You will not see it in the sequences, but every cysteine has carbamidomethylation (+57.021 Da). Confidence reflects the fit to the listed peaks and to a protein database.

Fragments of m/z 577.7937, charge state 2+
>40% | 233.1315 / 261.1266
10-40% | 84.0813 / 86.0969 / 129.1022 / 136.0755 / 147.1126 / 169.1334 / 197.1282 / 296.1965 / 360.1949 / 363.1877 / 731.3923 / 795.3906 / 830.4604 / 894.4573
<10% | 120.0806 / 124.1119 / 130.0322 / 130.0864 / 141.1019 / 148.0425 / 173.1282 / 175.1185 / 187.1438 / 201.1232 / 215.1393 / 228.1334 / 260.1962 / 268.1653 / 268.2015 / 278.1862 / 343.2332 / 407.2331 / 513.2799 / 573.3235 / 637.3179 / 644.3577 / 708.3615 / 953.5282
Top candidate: M(ox)LVSATEM(ox)LK
Reliability: 99%
Mods: oxidation on M1 and oxidation on M8 | Chemical formula: C48H87N11O17S2 | Precursor mass error: +0.5 ppm | Explained intensity: 74% | Bonds covered: 7 of 9 | Precursor neutral mass: 1153.573 Da | Order not shown by the fragments: M1-L2, T6-E7
Identified fragments: 84.0813 imm K-NH3, 86.0969 imm L/I, 129.1022 y1-H2O, 130.0864 y1-NH3, 147.1126 y1, 197.1282 b2-CH4SO, 233.1315 a2, 260.1962 y2, 261.1266 b2, 296.1965 b3-CH4SO, 343.2332 y3-CH4SO, 360.1949 b3, 407.2331 y3, 573.3235 y5-CH4SO, 637.3179 y5, 644.3577 y6-CH4SO, 708.3615 y6, 731.3923 y7-CH4SO, 795.3906 y7, 830.4604 y8-CH4SO, 894.4573 y8

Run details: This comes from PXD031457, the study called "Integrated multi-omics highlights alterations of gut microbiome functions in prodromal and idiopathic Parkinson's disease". The sample: organism: human gut metagenome; material: feces. enzyme=trypsin. Recorded on Q Exactive HF.